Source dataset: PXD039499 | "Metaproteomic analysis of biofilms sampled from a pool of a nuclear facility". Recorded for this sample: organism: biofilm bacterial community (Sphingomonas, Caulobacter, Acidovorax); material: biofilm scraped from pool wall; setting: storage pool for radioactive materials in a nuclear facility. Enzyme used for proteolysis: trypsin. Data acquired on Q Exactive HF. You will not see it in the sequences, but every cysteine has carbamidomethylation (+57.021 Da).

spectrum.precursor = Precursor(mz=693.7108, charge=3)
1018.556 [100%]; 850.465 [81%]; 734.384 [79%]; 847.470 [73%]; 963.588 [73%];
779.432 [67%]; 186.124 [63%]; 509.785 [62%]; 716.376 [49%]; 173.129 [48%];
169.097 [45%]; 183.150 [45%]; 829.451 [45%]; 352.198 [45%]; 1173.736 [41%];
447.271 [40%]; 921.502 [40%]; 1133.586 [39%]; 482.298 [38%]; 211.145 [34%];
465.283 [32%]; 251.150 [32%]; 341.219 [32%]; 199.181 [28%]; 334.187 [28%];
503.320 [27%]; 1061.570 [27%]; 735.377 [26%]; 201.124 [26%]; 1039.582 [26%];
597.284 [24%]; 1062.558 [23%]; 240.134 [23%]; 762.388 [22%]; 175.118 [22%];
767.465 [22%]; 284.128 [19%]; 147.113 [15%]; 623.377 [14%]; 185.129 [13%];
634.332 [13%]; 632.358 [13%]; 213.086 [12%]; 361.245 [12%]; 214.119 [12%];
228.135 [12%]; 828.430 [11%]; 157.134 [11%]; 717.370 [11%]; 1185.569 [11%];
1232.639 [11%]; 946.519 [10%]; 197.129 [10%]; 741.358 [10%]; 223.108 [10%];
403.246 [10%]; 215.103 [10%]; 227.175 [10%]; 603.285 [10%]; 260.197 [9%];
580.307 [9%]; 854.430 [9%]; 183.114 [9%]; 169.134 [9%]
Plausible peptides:
1) LHTIPDGIVDPAAFEAATLK (confidence 0.99)
Theoretical neutral mass: 2078.1048 Da | Mass error: +2.8 ppm | Matched intensity: 59% | Bonds covered: 15 of 19 | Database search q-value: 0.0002 | Observed mass: 2078.111 Da
Fragment ions: y1 147.113, internal PA 169.097, internal IP-CO 183.150, internal IP 211.145, internal PD 213.086, internal VD 215.103, internal PAA 240.134, b2 251.150, y2 260.197, b3-H2O 334.187, b3 352.198, y3 361.245, b4-H2O 447.271, b4 465.283, y5 503.320, y10++ 509.785, y6 632.358, b7-H2O 716.376, b7 734.384, y7 779.432, b8-H2O 829.451, b8 847.470, y8 850.465, y9 921.502, y10 1018.556, b10 1061.570, y11 1133.586, y12 1232.639